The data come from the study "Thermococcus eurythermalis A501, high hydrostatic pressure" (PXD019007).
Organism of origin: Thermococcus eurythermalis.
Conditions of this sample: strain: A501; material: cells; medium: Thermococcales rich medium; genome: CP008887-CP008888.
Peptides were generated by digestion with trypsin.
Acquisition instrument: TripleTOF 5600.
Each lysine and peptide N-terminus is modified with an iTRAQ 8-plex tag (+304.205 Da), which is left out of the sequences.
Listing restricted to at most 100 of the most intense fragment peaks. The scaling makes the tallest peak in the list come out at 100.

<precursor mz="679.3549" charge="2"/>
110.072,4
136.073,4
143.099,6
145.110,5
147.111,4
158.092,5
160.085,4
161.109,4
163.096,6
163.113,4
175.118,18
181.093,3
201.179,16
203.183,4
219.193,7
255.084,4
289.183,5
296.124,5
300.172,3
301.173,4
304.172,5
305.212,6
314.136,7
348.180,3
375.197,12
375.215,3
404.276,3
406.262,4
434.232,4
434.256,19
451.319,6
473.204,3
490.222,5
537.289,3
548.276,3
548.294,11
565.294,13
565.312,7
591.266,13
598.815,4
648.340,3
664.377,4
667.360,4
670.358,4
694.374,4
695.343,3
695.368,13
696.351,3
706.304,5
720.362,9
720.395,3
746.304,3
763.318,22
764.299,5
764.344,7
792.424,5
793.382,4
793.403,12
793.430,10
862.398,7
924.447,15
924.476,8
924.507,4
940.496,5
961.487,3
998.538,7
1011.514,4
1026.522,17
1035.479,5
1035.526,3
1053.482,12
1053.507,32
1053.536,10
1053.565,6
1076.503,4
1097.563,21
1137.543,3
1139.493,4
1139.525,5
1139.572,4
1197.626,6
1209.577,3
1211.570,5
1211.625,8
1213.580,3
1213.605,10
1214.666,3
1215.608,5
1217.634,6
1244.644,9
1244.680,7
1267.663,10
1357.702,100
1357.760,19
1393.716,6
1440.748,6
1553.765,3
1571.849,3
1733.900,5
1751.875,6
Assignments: 175.118 y1 | 565.312 y5 | 793.430 y7 | 924.447 y8 | 434.256 b1 | 565.294 b2 | 664.377 b3 | 793.403 b4 | 1011.514 b6 | 158.092 y1-17 | 548.276 y5-17 | 406.262 a1 | 670.358 p-18^2 | 305.212 whole tag
Suggested sequence: EMVEFATAR
Confidence: confident, 99%
Other contenders: nothing close
Elemental formula: C52[13C]7H96N15[15N]O18S
Calculated mass: 1356.7014 Da
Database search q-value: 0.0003
Protein's organism: Thermococcus eurythermalis
Residues whose order the peaks leave open: F5-A6, T7-A8